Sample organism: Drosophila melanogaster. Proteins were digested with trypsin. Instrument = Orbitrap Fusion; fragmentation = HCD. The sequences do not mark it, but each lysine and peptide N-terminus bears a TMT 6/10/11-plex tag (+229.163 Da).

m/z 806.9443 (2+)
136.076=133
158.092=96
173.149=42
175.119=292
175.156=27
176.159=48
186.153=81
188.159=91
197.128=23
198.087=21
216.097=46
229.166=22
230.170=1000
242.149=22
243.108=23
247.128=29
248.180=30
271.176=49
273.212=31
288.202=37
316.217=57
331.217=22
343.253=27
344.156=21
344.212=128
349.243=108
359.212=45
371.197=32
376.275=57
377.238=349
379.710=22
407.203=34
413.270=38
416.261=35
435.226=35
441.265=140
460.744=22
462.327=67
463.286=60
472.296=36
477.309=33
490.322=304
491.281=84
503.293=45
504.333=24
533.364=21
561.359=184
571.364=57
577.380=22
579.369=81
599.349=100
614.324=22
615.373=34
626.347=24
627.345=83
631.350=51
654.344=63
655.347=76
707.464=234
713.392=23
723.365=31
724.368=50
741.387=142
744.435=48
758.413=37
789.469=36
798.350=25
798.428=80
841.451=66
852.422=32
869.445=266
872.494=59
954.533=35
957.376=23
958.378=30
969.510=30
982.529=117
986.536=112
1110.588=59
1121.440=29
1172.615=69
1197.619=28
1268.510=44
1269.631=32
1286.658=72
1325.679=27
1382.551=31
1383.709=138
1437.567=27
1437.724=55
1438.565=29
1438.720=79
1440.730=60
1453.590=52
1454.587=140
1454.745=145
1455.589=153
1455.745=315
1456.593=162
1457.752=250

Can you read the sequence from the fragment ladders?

The neutral mass of the precursor (m/z 806.9443, 2+) is 1611.874 Da.

The y series goes from the C-terminus, and its starting value is water plus a proton (19.018):
y1 175.119: +156.101 = R
y2 288.202: +113.083 = L/I
y3 416.261: +128.059 = Q
y4 503.293: +87.032 = S
y5 631.350: +128.057 = Q
y6 744.435: +113.085 = L/I
y7 872.494: +128.059 = Q
y8 986.536: +114.042 = N
y9 1172.615: +186.079 = W
y10 1286.658: +114.043 = N
Subtract the last y ion from the whole peptide (MH+): 326.22 = P with the terminal +229.16

b fragments, read from the N-terminus, starting with one proton (1.007):
b2 441.265: +440.258 = a mass that would fit N + P, after taking off the terminal +229.16
b3 627.345: +186.080 = W
b4 741.387: +114.042 = N
b5 869.445: +128.058 = Q
b6 982.529: +113.084 = L/I
b7 1110.588: +128.059 = Q
b8 1197.619: +87.031 = S
b9 1325.679: +128.060 = Q
Step from the last b ion to MH+ less water: 269.19 = a mass that would fit L/I + R

PNWNQIQSQLR is the matched peptide, and its calculated mass is 1611.868 Da. The mass differences alone cannot distinguish L from I.

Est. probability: 99%
Peaks accounted for: 158.092 y1-NH3; 175.119 y1; 230.170 intact tag; 271.176 y2-NH3; 288.202 y2; 344.156 int(QSQ); 413.270 a2; 416.261 y3; 441.265 b2; 503.293 y4; 599.349 a3; 614.324 y5-NH3; 627.345 b3; 631.350 y5; 713.392 a4; 741.387 b4; 744.435 y6; 798.428 prec-NH3²⁺; 841.451 a5; 852.422 b5-NH3; 869.445 b5; 872.494 y7; 954.533 a6; 969.510 y8-NH3; 982.529 b6; 986.536 y8; 1110.588 b7; 1172.615 y9; 1197.619 b8; 1269.631 y10-NH3; 1286.658 y10; 1325.679 b9